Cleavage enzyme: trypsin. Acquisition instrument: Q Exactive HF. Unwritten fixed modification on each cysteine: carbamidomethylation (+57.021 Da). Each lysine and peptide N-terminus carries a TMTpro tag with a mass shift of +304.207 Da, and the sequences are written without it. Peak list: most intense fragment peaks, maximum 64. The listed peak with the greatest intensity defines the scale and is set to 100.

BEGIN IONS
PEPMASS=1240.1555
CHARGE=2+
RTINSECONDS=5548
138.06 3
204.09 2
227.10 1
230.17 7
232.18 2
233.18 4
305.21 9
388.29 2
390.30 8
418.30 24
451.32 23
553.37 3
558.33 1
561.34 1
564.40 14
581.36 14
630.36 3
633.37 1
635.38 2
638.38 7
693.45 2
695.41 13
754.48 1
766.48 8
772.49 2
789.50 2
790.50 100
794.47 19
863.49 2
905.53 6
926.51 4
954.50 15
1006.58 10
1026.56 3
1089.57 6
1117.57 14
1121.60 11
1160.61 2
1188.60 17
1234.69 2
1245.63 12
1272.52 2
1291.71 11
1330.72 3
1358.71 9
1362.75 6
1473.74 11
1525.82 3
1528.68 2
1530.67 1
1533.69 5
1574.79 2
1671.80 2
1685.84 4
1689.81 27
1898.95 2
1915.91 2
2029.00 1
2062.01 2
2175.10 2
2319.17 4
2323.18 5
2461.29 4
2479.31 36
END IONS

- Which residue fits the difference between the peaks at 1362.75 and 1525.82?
  A gap of 163.07 fits tyrosine (Y), residue mass 163.06.

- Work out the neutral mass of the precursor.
  Neutral mass: 2478.296 Da; formula: (m/z − 1.00728) × 2.

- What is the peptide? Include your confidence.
  LYGGVCYAGIDTDPELK
Estimated confidence: near certain

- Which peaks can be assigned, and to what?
  * 227.10 = internal PE
* 305.21 = whole tag
* 390.30 = a1
* 418.30 = b1
* 451.32 = y1
* 553.37 = a2
* 564.40 = y2
* 581.36 = b2
* 638.38 = b3
* 693.45 = y3
* 695.41 = b4
* 766.48 = a5
* 772.49 = y4-H2O
* 790.50 = y4
* 794.47 = b5
* 905.53 = y5
* 926.51 = a6
* 954.50 = b6
* 1006.58 = y6
* 1089.57 = a7
* 1117.57 = b7
* 1121.60 = y7
* 1160.61 = a8
* 1188.60 = b8
* 1234.69 = y8
* 1245.63 = b9
* 1291.71 = y9
* 1330.72 = a10
* 1358.71 = b10
* 1362.75 = y10
* 1473.74 = b11
* 1525.82 = y11
* 1574.79 = b12
* 1671.80 = b13-H2O
* 1685.84 = y12
* 1689.81 = b13
* 1898.95 = y15
* 1915.91 = b15
* 2029.00 = b16
* 2062.01 = y16
* 2479.31 = p

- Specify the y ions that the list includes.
  y1, y2, y3, y4, y5, y6, y7, y8, y9, y10, y11, y12, y15 and y16.